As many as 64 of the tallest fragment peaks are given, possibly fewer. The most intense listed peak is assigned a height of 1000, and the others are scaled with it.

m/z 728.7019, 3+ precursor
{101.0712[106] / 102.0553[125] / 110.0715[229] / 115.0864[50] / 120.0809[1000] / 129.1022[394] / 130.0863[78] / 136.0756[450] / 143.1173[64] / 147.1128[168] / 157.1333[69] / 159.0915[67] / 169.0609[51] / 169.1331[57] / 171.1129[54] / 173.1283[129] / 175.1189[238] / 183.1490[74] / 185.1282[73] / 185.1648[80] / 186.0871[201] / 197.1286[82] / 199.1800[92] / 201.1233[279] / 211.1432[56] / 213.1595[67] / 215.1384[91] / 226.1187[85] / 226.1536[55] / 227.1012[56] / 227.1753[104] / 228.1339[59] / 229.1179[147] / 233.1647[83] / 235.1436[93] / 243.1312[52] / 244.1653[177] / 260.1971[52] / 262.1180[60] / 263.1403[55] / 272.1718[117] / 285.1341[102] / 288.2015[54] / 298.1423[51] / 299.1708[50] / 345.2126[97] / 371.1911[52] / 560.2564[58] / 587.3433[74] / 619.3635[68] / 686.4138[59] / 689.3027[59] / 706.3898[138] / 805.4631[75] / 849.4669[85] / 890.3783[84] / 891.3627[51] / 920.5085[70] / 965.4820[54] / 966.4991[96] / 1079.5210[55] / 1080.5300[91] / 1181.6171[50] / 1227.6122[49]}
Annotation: {"y1 +K": 147.1128, "y2 +P": 244.1653, "y3 +T": 345.2126, "y5 +EI": 587.3433, "y6 +V": 686.4138, "y7 +Y": 849.4669, "y8 +A": 920.5085, "y11 +GGF": 1181.6171, "b2 +FH": 285.1341, "b5 +FGA": 560.2564, "b6 +E": 689.3027, "b8 +NS": 890.3783, "y1-18": 129.1022, "y1-17": 130.0863, "y2-18": 226.1536, "int(LGG)": 228.1339, "int(GGF)": 262.1180, "E immonium": 102.0553, "H immonium": 110.0715, "F immonium": 120.0809, "Y immonium": 136.0756}
Rank 1: FHFGAENSLGGFAYVEITPK
How sure: 90%
Modifications: none | Error: +6.9 ppm | Matched intensity: 49% | Protein match: Tartrate-resistant acid phosphatase type 5 (ACP5, P09889) | Position in protein: 289-308 | Organism: Sus scrofa | Measured neutral mass: 2183.084 Da | Residues the ladder does not order: F1-H2, F3-A5, N7-S8, G10-F12, E16-I17

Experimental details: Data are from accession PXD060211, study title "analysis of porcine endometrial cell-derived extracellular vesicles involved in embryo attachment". The sample under study is from Sus scrofa domesticus. Sample conditions: strain: primary endometrial cells; material: extracellular vesicles from cell culture medium; medium: DMEM without fetal bovine serum. The digestion used trypsin. MS/MS acquired on Q Exactive.